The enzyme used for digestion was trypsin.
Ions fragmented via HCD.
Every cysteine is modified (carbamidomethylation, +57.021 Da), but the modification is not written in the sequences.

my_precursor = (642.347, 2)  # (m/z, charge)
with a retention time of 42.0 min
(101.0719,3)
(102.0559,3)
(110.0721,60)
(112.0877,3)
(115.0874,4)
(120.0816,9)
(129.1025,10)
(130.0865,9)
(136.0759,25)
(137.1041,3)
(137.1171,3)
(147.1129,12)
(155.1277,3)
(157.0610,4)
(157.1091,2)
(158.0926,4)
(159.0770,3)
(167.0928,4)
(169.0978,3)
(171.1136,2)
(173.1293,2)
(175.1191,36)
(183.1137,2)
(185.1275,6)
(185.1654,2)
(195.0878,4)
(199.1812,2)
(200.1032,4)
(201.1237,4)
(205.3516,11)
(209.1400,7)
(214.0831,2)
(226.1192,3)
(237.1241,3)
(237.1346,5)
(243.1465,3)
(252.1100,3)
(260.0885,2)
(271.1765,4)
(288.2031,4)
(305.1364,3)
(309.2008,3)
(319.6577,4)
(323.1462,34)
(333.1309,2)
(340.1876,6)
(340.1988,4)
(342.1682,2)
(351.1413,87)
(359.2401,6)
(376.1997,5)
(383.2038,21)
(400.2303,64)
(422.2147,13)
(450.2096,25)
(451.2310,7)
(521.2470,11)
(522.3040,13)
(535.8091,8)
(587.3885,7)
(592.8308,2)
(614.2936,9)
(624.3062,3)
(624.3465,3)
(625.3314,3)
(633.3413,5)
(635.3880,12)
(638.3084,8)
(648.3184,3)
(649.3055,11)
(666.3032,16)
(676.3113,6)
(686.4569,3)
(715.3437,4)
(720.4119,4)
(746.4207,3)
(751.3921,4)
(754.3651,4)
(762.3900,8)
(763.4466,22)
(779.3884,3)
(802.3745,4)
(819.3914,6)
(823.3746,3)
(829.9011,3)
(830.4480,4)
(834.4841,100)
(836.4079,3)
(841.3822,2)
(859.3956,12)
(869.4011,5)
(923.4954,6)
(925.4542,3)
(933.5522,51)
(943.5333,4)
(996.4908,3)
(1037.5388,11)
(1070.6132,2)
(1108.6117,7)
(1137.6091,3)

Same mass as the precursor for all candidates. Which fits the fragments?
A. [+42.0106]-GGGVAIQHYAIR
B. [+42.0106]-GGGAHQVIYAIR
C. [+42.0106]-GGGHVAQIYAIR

C fits best. The b and y ions that match come to 13 for A, 14 for B and 20 for C.

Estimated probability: 0.99
Assigned peaks:
m/z 101.0719: imm(Q)
m/z 110.0721: imm(H)
m/z 112.0877: imm(R-NH3)
m/z 136.0759: imm(Y)
m/z 157.0610: b2
m/z 157.1091: y1-H2O
m/z 158.0926: y1-NH3
m/z 167.0928: internal GH-CO
m/z 171.1136: internal VA
m/z 175.1191: y1
m/z 185.1275: internal AI
m/z 195.0878: internal GH
m/z 200.1032: internal AQ
m/z 209.1400: internal HV-CO
m/z 214.0831: b3
m/z 237.1346: internal HV
m/z 252.1100: internal GGH
m/z 271.1765: y2-NH3
m/z 288.2031: y2
m/z 323.1462: a4
m/z 333.1309: b4-H2O
m/z 351.1413: b4
m/z 359.2401: y3
m/z 422.2147: a5
m/z 450.2096: b5
m/z 521.2470: b6
m/z 522.3040: y4
m/z 535.8091: y9^2+
m/z 592.8308: y11^2+
m/z 633.3413: precursor-H2O^2+
m/z 635.3880: y5
m/z 649.3055: b7
m/z 746.4207: y6-NH3
m/z 762.3900: b8
m/z 763.4466: y6
m/z 834.4841: y7
m/z 925.4542: b9
m/z 933.5522: y8
m/z 996.4908: b10
m/z 1070.6132: y9